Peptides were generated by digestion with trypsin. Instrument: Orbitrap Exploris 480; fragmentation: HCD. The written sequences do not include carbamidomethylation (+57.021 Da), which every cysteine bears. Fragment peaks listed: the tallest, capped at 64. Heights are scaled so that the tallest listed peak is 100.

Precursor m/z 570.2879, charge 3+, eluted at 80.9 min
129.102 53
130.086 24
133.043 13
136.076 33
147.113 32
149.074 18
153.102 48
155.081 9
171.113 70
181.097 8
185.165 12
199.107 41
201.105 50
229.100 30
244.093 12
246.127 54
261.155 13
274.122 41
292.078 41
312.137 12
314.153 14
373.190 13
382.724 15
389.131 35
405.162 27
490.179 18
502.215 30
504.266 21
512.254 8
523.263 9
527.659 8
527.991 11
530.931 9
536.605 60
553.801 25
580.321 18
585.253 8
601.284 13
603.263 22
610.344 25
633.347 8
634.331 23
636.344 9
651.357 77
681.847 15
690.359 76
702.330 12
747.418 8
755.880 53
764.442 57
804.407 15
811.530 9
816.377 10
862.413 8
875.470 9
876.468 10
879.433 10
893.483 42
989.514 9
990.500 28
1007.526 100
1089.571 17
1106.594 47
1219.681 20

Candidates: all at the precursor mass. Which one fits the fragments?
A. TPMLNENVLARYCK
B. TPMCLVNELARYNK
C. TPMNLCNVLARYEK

B, peptide TPMCLVNELARYNK.

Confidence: 99%
Ion assignments: y1-H2O = 129.102, y1-NH3 = 130.086, imm. C(cam) = 133.043, imm. Y = 136.076, y1 = 147.113, a2 = 171.113, b2-H2O = 181.097, b2 = 199.107, int(PM-CO) = 201.105, int(PM) = 229.100, int(NE) = 244.093, int(CL-CO) = 246.127, y2 = 261.155, int(CL) = 274.122, int(MC) = 292.078, b3-H2O = 312.137, int(CLV) = 373.190, y6(2+) = 382.724, int(PMC) = 389.131, int(MCL) = 405.162, b4 = 490.179, int(PMCL) = 502.215, y8(2+) = 504.266, y13(3+) = 536.605, y9(2+) = 553.801, y4 = 580.321, b5-H2O = 585.253, int(PMCLV) = 601.284, b5 = 603.263, y10(2+) = 610.344, y5-NH3 = 634.331, y5 = 651.357, y11-NH3(2+) = 681.847, y11(2+) = 690.359, b6 = 702.330, y6-NH3 = 747.418, y12(2+) = 755.880, y6 = 764.442, y13(2+) = 804.407, b7 = 816.377, y7-H2O = 875.470, y7 = 893.483, y8-H2O = 989.514, y8-NH3 = 990.500, y8 = 1007.526, y9-NH3 = 1089.571, y9 = 1106.594, y10 = 1219.681